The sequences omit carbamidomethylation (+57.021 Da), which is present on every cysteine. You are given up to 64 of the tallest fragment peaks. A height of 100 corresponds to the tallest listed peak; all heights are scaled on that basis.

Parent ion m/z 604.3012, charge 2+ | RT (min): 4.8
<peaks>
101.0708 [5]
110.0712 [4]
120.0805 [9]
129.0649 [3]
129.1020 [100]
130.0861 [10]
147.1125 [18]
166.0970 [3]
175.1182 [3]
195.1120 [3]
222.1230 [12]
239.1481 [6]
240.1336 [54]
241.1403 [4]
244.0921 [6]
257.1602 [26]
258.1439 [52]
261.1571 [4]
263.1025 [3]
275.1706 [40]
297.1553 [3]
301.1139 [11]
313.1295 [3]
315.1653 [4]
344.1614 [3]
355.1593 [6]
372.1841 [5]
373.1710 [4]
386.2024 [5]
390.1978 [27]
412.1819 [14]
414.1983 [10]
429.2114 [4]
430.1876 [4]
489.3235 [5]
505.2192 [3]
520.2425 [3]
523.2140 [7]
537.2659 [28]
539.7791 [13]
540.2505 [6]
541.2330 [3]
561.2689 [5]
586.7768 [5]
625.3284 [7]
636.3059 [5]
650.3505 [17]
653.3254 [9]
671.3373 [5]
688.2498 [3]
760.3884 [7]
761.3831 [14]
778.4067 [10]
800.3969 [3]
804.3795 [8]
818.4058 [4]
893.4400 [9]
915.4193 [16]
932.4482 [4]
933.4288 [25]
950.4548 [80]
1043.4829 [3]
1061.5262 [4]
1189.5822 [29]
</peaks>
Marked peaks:
129.10 y1-H2O
950.45 y8
240.13 b2-H2O
258.14 b2
275.17 y2
537.27 y4
390.20 y3
257.16 y2-H2O
933.43 b8
147.11 y1
650.35 y5
915.42 b8-H2O
761.38 y6-NH3
412.18 b4-H2O
539.78 y9²⁺
301.11 int. GDQ
778.41 y6
414.20 int. GDQL
130.09 y1-NH3
120.08 imm F
653.33 b6-H2O
893.44 y7
244.09 int. DQ
101.07 imm Q
671.34 b6
372.18 y3-H2O
1061.53 y9-NH3
261.16 int. LF
429.21 int. KGDQ
932.45 y8-H2O
315.17 b3
373.17 y3-NH3
430.19 b4
818.41 b7
297.16 b3-H2O
263.10 int. FD
800.40 b7-H2O
520.24 y4-NH3
1043.48 b9-H2O
Suggested sequence: EKGDQLFDQK
Reliability: 0.99
Modified residues: none | Monoisotopic mass: 1206.5881 Da | Precursor error: -0.2 ppm | Bond coverage: 9 of 9 | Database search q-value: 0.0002 | Observed mass: 1206.588 Da | Stretches of unproven order: none

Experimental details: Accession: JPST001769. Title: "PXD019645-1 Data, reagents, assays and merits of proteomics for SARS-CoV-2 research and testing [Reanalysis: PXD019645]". Digestion: trypsin. Data were collected on Orbitrap Fusion Lumos.